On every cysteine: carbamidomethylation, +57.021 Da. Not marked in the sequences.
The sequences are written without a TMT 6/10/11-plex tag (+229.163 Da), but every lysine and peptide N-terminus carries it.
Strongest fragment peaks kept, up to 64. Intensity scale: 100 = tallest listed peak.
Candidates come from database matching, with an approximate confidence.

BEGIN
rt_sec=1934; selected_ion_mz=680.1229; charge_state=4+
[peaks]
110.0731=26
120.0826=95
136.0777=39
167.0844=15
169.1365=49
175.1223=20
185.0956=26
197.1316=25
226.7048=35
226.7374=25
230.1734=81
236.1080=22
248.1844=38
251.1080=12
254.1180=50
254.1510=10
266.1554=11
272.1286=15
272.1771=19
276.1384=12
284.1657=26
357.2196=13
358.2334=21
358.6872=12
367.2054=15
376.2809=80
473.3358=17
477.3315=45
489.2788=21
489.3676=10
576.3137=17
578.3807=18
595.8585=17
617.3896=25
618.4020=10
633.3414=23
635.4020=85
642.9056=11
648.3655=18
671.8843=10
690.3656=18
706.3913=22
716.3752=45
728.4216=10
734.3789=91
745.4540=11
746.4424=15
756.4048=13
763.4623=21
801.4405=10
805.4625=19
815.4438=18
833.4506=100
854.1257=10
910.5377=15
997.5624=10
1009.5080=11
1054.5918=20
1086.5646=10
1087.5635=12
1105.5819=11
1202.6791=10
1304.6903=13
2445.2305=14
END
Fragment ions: 376.2809 -> y1; 477.3315 -> y2; 578.3807 -> y3; 635.4020 -> y4; 763.4623 -> y5; 910.5377 -> y6; 997.5624 -> y7; 1054.5918 -> y8; 1304.6903 -> y10; 358.2334 -> b1; 489.2788 -> b2; 576.3137 -> b3; 633.3414 -> b4; 734.3789 -> b5; 833.4506 -> b6; 617.3896 -> y4-H2O; 745.4540 -> y5-H2O; 746.4424 -> y5-NH3; 716.3752 -> b5-H2O; 815.4438 -> b6-H2O; 1086.5646 -> b9-H2O; 1087.5635 -> b9-NH3; 706.3913 -> a5; 805.4625 -> a6; 167.0844 -> internal PS-H2O; 169.1365 -> internal VP-CO; 185.0956 -> internal PS; 197.1316 -> internal VP; 251.1080 -> internal SY; 254.1180 -> internal PSS-H2O; 266.1554 -> internal VPS-H2O; 272.1286 -> internal PSS; 276.1384 -> internal FQ; 284.1657 -> internal VPS; 120.0826 -> imm F; 136.0777 -> imm Y; 230.1734 -> intact tag; 618.4020 -> y4-H2O M+1
Top candidate: QMSGTVPSSIPVSYGSFQGTTK
Est. probability: 99%
Other candidates: n/a
Formula: C114[13C]8H195N27[15N]2O38S
Calculated monoisotopic mass: 2716.4148 Da
Error: +17.5 ppm
Cleavages seen: 15 of 21
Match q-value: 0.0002
Observed mass: 2716.462 Da

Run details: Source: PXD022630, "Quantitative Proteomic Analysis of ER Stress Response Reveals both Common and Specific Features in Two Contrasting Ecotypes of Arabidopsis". The biological material was derived from Arabidopsis thaliana. The sample: material: whole seedlings. Protease used: trypsin. Instrument and fragmentation method: Q Exactive, HCD.